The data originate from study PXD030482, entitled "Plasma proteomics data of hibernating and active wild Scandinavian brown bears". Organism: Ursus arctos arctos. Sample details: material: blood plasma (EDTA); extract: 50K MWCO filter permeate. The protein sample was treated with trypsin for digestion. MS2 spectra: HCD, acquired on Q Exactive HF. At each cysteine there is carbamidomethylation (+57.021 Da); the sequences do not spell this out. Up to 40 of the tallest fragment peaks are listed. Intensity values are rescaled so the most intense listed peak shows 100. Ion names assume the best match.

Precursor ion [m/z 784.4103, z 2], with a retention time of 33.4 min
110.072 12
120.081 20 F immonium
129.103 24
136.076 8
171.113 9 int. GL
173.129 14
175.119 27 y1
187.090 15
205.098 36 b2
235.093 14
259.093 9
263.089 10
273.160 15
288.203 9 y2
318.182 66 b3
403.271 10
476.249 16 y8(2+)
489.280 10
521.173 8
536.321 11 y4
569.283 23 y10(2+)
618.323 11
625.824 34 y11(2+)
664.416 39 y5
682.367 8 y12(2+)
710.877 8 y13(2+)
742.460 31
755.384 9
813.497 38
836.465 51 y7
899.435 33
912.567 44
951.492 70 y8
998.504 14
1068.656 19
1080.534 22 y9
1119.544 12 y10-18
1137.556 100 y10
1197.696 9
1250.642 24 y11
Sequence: FGLLGEN(+0.98)GDKTFLR
Estimated probability: 0.99
Modifications: deamidation on N7; Elemental formula: C71H110N18O22; Precursor error: +1.2 ppm; Intensity explained: 62%; Bond coverage: 11 of 13; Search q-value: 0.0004; Observed mass: 1566.806 Da; Order not fixed by the main ion series: G8-D9, T11-F12